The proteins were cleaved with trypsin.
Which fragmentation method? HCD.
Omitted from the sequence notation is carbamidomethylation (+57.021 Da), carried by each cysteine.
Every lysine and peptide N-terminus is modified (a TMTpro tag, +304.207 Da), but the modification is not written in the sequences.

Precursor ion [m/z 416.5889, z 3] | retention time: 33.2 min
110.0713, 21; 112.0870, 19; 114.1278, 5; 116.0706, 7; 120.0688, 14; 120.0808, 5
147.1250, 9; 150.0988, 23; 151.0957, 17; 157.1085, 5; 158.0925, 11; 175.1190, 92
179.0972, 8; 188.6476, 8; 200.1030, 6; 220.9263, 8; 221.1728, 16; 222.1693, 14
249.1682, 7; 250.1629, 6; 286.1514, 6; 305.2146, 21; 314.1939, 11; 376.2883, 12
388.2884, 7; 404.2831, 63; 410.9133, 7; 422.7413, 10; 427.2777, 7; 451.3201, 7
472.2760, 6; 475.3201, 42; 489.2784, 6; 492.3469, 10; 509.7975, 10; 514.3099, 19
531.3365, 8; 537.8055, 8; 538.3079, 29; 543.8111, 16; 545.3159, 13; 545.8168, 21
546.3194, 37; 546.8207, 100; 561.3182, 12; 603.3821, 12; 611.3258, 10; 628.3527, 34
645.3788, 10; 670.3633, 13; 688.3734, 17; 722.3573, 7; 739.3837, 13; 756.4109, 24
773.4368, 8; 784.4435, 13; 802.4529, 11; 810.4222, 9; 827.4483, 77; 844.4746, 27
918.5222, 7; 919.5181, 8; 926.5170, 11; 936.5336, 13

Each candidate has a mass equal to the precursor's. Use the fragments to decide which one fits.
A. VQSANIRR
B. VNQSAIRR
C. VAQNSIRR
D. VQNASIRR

C - VAQNSIRR. b and y ion matches: 4 for A, 4 for B, 9 for C and 5 for D.

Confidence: high, 99%
Labelled peaks:
m/z 175.12: y1 +R
m/z 531.34: y4 +SIR
m/z 645.38: y5 +N
m/z 773.44: y6 +Q
m/z 844.47: y7 +A
m/z 422.74: y7^2+
m/z 404.28: b1 +V
m/z 475.32: b2 +A
m/z 603.38: b3 +Q
m/z 157.11: y1-18
m/z 158.09: y1-17
m/z 314.19: y2-17
m/z 427.28: y3-17
m/z 514.31: y4-17
m/z 628.35: y5-17
m/z 756.41: y6-17
m/z 827.45: y7-17
m/z 376.29: a1
m/z 410.91: prec-17^3+
m/z 200.10: AQ internal
m/z 112.09: R-17 immonium
m/z 305.21: whole tag